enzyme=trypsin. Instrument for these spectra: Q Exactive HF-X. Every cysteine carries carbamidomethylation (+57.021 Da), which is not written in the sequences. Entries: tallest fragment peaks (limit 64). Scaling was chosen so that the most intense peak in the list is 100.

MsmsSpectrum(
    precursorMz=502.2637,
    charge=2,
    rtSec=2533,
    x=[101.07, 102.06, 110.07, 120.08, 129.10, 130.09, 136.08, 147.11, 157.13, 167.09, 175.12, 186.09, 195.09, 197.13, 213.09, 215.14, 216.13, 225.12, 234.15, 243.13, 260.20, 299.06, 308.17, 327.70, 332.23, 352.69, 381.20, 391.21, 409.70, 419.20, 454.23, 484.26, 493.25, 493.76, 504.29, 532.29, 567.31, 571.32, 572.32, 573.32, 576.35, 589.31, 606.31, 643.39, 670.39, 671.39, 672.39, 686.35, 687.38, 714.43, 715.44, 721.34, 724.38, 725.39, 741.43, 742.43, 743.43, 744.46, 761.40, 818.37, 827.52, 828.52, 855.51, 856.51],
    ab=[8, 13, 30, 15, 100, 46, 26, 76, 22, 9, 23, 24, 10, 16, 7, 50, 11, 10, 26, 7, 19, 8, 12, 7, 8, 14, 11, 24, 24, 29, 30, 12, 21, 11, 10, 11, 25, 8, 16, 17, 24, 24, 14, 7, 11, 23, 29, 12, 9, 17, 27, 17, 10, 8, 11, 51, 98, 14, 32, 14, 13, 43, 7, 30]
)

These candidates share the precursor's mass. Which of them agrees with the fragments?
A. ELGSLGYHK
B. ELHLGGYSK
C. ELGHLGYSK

Candidate C.

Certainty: confident, 99%
Fragment assignments: 102.06 -> a1, 110.07 -> immonium H, 129.10 -> y1-H2O, 130.09 -> y1-NH3, 136.08 -> immonium Y, 147.11 -> y1, 215.14 -> a2, 216.13 -> y2-H2O, 225.12 -> b2-H2O, 234.15 -> y2, 243.13 -> b2, 308.17 -> int. LGH, 352.69 -> y6^2, 381.20 -> y7^2, 419.20 -> b4-H2O, 454.23 -> y4, 532.29 -> b5-H2O, 567.31 -> y5, 589.31 -> b6-H2O, 761.40 -> y7